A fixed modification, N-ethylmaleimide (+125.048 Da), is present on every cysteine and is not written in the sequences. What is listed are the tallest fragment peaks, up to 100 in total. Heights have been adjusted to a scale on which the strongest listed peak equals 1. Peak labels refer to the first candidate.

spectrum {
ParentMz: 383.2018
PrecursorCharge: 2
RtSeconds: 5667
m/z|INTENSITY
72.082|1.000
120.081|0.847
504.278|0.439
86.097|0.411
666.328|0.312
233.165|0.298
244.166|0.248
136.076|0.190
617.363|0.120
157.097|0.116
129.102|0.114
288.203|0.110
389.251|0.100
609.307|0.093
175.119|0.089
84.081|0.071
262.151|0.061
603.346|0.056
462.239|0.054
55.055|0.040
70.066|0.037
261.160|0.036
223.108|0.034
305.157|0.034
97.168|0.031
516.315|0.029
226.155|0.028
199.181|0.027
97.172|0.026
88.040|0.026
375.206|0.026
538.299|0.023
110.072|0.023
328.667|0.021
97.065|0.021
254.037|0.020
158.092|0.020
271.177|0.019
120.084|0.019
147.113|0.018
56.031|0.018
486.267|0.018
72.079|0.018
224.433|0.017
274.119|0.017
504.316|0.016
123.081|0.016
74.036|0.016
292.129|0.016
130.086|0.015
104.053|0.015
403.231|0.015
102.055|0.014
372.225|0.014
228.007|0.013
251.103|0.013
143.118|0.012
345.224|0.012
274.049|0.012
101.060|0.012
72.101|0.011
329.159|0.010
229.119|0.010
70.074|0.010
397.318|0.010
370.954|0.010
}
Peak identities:
ion	m/z
y1	147.113
y2	244.166
y3	375.206
y4	462.239
y5	609.307
y5++	305.157
y6	666.328
b2	157.097
y1-NH3	130.086
y2-H2O	226.155
y4-NH3++	223.108
a2	129.102
GFS-H2O internal	274.119
GFS internal	292.129
imm(P)	70.066
imm(V)	72.082
imm(K-NH3)	84.081
imm(M)	104.053
imm(F)	120.081
Possible sequences: {"VGFSMPK": "99%"}
Error: -0.1 ppm
Backbone bonds with an ion: 6 of 6
Observed mass: 764.389 Da
Residues the ladder does not order: none

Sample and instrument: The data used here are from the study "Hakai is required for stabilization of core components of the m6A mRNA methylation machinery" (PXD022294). Organism(s): Drosophila melanogaster. Recorded for this sample: strain: S2R+; material: cells; genotype: control knockdown (lacZ dsRNA). The digestion used trypsin. The peptide ions were fragmented by HCD; the mass spectrometer was Q Exactive Plus.